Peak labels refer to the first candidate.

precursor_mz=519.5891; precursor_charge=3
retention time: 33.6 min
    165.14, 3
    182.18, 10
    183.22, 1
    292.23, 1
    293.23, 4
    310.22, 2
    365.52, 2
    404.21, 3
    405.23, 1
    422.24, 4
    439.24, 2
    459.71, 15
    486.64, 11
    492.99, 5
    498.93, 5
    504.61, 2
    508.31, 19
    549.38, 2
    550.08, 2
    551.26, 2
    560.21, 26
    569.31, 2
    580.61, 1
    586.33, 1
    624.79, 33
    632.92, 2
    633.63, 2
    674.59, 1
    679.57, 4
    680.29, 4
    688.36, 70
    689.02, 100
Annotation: [(182.18, "y1"), (310.22, "y2"), (492.99, "y7++"), (549.38, "y8++"), (486.64, "b8++"), (560.21, "b9++"), (624.79, "b10++"), (688.36, "b11++"), (459.71, "b11+++"), (293.23, "y2-NH3"), (422.24, "y3-NH3"), (679.57, "b11-H2O++")]
Potential peptides:
1. SEKDLRELFEQY (99%)
Elemental formula: C69H105N17O24
Monoisotopic mass: 1555.7518 Da
Mass error: -4.1 ppm
Share of listed intensity explained: 55%
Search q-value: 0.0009
From protein: CUGBP Elav-like family member 1 (CELF1, Q92879)
Protein positions: 28-39
Measured neutral mass: 1555.745 Da
Order not fixed by the main ion series: S1-D4, R6-L8

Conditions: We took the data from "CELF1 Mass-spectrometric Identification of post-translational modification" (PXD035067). Sampled organism(s): Homo sapiens. Sample conditions: strain: MCF-10A; material: cells, GFP-CELF1 immunoprecipitate gel band; genotype: overexpression of GFP-tagged wild-type CELF1; extract: chymotrypsin digest. The enzyme used for digestion was chymotrypsin. The instrument was Orbitrap Fusion Lumos, and the fragmentation method was CID. Fragment masses are of low resolution, good to about 0.5 m/z.